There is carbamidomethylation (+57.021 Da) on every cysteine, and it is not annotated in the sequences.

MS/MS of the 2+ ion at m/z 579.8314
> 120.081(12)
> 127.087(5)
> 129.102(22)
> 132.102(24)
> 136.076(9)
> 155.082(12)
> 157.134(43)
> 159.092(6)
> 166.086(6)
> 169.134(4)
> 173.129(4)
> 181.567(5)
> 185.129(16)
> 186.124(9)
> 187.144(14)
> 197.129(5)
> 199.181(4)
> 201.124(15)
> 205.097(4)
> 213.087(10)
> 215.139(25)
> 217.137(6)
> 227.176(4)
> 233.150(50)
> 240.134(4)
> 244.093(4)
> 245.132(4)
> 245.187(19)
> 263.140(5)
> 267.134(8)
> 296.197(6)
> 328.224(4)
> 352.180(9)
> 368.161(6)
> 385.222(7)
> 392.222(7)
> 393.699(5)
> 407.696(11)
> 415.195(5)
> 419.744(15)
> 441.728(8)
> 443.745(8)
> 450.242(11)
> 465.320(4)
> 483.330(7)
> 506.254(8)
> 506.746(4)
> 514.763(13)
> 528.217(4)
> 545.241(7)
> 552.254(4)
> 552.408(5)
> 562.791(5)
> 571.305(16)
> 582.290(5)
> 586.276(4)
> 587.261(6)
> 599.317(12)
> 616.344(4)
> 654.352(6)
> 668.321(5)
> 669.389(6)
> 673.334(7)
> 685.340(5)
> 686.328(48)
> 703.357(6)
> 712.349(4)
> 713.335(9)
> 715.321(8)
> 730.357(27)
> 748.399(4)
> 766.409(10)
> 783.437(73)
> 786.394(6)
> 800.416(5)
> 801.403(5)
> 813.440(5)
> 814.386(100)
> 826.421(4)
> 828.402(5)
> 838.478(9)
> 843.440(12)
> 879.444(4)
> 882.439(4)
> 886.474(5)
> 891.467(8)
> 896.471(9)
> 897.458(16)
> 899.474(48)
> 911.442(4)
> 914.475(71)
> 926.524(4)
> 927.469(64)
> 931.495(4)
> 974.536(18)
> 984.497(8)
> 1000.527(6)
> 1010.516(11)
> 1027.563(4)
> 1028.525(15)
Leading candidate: AIGKLGENMIL, 99%
Modifications: none
Chemical formula: C51H91N13O15S
Bond coverage: 6 of 10
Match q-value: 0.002
Protein match: Elongation factor Ts, mitochondrial (TSFM, P43897)
Location: 189-199
Residues whose order the peaks leave open: A1-I2, G3-L5, G6-E7
Annotation:
- y1, 132.102
- a2, 157.134
- b2, 185.129
- y2-H2O, 227.176
- y2, 245.187
- b8++, 392.222
- b5-H2O, 465.320
- b5, 483.330
- b7, 669.389
- b8-NH3, 766.409
- b8, 783.437
- b9-H2O, 896.471
- b9-NH3, 897.458
- b9, 914.475
- y9, 974.536
- b10, 1027.563

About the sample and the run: The sample was sourced from Homo sapiens. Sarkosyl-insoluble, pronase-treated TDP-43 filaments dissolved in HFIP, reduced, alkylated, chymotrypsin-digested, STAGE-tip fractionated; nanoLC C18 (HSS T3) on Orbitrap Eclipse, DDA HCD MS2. Enzymatic digestion was performed using chymotrypsin. Instrument: Orbitrap Eclipse; fragmentation: HCD.